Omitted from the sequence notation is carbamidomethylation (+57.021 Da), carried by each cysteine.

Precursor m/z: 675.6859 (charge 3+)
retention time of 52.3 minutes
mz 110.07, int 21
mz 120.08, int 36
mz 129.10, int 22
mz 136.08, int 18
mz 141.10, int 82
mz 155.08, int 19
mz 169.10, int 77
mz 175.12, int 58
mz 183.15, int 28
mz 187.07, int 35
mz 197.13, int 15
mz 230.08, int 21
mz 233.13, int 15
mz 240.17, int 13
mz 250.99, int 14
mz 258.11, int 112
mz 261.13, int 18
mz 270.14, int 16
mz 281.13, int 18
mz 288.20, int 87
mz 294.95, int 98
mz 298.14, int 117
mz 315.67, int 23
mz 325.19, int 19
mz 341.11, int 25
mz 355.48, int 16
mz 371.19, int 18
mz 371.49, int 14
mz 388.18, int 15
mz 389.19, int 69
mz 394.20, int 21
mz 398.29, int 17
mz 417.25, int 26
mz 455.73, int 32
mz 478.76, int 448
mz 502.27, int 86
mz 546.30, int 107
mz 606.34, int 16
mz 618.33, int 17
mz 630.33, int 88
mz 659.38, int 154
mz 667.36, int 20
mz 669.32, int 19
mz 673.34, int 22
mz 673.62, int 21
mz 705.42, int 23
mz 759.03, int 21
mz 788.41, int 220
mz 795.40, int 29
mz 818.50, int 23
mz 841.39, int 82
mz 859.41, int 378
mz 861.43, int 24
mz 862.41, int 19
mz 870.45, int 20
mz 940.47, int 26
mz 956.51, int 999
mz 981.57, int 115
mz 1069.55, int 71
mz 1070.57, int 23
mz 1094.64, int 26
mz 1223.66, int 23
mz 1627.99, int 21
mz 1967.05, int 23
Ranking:
1) M[+15.9949]LGALQGDGPLPAELEELR | 0.99
PTMs: oxidation on M1 | Theoretical neutral mass: 2024.0248 Da | Explained intensity: 65% | Protein's organism: Homo sapiens | Residues the ladder does not order: M1-L2, G3-A4, G7-D8, G9-L11, P12-A13
Assigned peaks: {"y1": 175.12, "y2": 288.20, "y3": 417.25, "y4": 546.30, "y5": 659.38, "y6": 788.41, "y8": 956.51, "y8 2+": 478.76, "y11": 1223.66, "b2": 261.13, "b4": 389.19, "b5": 502.27, "b6": 630.33, "b2-CH4SO": 197.13, "b4-CH4SO": 325.19, "b9-CH4SO": 795.40, "b9-H2O": 841.39, "a2": 233.13, "int(PA-CO)": 141.10, "int(GP)": 155.08, "int(PA)": 169.10, "int(GDG)": 230.08, "int(PAE)": 298.14}

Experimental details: Taxon: Homo sapiens. The method of fragmentation was HCD.